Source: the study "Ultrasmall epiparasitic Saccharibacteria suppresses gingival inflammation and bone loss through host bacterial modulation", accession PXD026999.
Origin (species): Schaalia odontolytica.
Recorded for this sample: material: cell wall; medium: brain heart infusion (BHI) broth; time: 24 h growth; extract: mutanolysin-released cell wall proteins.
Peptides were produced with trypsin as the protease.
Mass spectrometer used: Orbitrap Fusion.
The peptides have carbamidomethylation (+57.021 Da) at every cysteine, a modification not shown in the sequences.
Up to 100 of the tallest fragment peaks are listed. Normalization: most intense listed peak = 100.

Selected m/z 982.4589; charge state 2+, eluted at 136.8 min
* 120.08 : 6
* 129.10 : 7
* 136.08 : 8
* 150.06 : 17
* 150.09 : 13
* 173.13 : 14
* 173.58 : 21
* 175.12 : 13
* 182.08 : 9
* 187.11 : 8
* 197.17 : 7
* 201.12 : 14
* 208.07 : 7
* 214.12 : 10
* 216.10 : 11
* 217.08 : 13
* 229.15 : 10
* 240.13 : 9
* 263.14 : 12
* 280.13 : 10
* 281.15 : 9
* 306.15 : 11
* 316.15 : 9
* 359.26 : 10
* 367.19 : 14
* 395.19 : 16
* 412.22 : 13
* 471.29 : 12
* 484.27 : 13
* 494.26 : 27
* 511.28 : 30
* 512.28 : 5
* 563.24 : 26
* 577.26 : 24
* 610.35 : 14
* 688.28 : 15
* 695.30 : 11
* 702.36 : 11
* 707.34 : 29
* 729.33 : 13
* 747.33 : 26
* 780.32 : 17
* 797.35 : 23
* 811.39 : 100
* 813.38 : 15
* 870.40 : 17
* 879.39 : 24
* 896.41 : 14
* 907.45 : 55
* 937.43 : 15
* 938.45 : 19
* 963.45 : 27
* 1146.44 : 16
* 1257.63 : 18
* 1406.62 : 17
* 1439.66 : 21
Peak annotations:
- y(1) +Y, 182.08
- y(2) +V, 281.15
- b(2) +TD, 217.08
- b(3) +V, 316.15
- b(5) +NF, 577.26
- b(7) +GY, 797.35
- b(8) +V, 896.41
- y(2)-H2O, 263.14
- y(9)-NH3, 937.43
- b(7)-NH3, 780.32
- b(8)-NH3, 879.39
- immonium F, 120.08
- immonium Y, 136.08
Peptide candidates:
1) TDVNFGYVNNNSLSGTVY: very likely
PTMs: none; Precursor mass error: +3.7 ppm; Matched intensity: 19%; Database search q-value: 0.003; Order taken from the database: T1-D2, N4-F5, G6-Y7, N9-T16